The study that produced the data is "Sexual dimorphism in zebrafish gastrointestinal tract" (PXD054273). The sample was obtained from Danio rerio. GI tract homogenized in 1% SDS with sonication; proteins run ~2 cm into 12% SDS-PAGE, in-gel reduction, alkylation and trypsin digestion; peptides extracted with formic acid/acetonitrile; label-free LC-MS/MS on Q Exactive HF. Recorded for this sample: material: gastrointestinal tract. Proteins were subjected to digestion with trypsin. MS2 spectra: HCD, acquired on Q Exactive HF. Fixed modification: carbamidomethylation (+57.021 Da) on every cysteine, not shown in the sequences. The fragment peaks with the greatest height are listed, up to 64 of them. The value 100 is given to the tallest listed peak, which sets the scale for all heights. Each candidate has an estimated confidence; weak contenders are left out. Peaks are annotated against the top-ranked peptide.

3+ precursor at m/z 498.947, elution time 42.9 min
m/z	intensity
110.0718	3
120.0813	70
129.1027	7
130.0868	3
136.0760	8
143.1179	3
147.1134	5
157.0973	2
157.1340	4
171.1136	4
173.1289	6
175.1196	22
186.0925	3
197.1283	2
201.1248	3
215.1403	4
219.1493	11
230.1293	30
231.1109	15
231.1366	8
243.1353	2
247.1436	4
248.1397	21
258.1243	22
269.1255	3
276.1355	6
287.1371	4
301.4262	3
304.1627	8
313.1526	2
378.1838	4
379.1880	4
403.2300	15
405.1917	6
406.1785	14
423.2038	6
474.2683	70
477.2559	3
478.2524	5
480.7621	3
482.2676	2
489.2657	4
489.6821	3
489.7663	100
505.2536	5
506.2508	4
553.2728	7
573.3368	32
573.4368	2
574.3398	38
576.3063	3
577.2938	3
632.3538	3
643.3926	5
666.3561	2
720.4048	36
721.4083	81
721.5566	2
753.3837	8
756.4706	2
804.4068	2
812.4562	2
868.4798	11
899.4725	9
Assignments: [(136.0760, "immonium Y"), (175.1196, "y1"), (489.2657, "y8-17(2+)"), (553.2728, "y4"), (666.3561, "y5"), (753.3837, "y6"), (812.4562, "b8-17")]
Leading candidate: KAITSLQSLYNTR
Probability correct: 90%
Modifications: none | Share of listed intensity explained: 7% | Cleavages seen: 4 of 12 | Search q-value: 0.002 | Source protein: Carboxypeptidase A1 (cpa5, Q6PHV5) | Residues: 335-347 | Residues whose order the peaks leave open: K1-Q7, Y10-T12